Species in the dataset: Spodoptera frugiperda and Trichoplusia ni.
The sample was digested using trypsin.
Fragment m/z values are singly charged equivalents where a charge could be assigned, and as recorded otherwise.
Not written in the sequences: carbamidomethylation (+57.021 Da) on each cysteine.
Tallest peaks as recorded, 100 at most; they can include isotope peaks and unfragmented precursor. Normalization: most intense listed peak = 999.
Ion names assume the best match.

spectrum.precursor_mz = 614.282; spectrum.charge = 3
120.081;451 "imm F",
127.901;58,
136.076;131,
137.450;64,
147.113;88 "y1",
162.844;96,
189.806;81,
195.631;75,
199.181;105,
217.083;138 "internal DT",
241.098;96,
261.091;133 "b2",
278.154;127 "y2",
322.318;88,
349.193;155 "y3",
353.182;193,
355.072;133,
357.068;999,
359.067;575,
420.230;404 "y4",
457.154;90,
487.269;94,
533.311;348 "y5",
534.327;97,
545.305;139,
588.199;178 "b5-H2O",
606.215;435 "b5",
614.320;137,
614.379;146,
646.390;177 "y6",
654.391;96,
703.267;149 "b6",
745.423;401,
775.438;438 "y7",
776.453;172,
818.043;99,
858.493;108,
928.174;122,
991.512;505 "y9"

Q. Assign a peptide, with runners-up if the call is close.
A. MEDTEPFSEELLAAMK
Match confidence: very strong, 99%
Other possibilities: none close

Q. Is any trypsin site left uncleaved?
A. None present.

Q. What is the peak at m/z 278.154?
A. m/z: 278.154 | Ion: y2 | Description: the last 2 residues (MK), charge 1+

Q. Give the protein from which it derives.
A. Guanine nucleotide-binding protein G(O) subunit alpha isoform X1 (LOC118265708, A0A9R0CZD9, Spodoptera frugiperda), residues 114 to 129 (shared; other genes: 1).